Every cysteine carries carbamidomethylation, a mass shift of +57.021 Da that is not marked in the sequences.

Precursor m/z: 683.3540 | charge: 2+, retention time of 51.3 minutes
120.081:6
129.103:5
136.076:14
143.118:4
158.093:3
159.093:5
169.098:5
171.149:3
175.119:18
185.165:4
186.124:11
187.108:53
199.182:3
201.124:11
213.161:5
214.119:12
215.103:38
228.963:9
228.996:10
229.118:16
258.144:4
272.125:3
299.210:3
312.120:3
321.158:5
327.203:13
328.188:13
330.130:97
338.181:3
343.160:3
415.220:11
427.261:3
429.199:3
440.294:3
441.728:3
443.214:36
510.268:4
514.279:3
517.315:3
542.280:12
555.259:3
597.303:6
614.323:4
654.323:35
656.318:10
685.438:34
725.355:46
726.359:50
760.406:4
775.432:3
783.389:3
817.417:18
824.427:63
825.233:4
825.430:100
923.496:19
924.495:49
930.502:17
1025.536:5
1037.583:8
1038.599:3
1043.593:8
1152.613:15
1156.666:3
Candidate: DVDLVVAGSTAYR
How sure: 99%
Modified residues: none
Precursor mass error: -0.1 ppm
Intensity explained: 54%
Bonds covered: 10 of 12
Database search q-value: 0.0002
Order not fixed by the main ion series: D1-V2, T10-A11
Peak labels:
- imm Y, 136.076
- y1-NH3, 158.093
- y1, 175.119
- int. LV-CO, 185.165
- a2, 187.108
- int. DL-CO, 201.124
- int. LV, 213.161
- b2, 215.103
- int. DL, 229.118
- b3-H2O, 312.120
- y2-NH3, 321.158
- int. VVAG, 327.203
- int. VDL, 328.188
- b3, 330.130
- y2, 338.181
- a4, 415.220
- b4, 443.214
- y4, 510.268
- b5, 542.280
- y5, 597.303
- y6, 654.323
- y7, 725.355
- y8, 824.427
- y9, 923.496

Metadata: Recorded for this sample: organism: Metallosphaera javensis; material: whole cells; treatment: none (host monoculture). The proteins were cleaved with trypsin. The mass spectrometer used was Orbitrap Exploris 480, with HCD as the fragmentation method.